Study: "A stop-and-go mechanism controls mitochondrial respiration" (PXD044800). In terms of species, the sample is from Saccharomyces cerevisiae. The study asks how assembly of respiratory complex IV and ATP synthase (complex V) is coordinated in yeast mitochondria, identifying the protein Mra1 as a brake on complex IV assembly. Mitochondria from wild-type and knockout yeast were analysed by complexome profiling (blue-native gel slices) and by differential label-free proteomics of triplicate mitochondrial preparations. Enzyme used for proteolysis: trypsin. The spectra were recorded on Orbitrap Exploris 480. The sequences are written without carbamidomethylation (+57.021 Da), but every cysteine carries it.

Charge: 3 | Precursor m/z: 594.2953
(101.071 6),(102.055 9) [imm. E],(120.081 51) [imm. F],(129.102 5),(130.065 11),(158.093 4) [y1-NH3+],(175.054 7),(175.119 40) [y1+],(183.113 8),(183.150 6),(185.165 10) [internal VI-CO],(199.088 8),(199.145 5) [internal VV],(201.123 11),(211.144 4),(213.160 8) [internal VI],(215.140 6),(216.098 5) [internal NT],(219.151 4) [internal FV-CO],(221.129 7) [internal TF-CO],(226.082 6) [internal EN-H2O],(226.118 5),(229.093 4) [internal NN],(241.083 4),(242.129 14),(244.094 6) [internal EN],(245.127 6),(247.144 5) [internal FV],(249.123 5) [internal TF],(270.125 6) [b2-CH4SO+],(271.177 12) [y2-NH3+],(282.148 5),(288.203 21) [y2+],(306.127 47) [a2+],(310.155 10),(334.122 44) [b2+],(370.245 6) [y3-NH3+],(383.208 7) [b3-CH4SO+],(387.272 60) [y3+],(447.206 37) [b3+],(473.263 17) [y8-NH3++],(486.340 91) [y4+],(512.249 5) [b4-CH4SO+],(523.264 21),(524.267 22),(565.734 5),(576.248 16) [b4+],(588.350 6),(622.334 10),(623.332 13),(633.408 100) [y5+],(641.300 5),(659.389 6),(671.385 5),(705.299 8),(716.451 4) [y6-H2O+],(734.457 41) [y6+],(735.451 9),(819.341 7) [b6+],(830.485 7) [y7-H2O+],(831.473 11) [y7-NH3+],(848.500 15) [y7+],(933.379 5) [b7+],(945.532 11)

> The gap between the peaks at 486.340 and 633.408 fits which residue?
For a gap of 147.068, the match is phenylalanine (F), with residue mass 147.068.

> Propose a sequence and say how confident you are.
{"M[+15.9949]WLEENNNTFVVIR": "99%"}

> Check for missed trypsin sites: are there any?
Count: 0.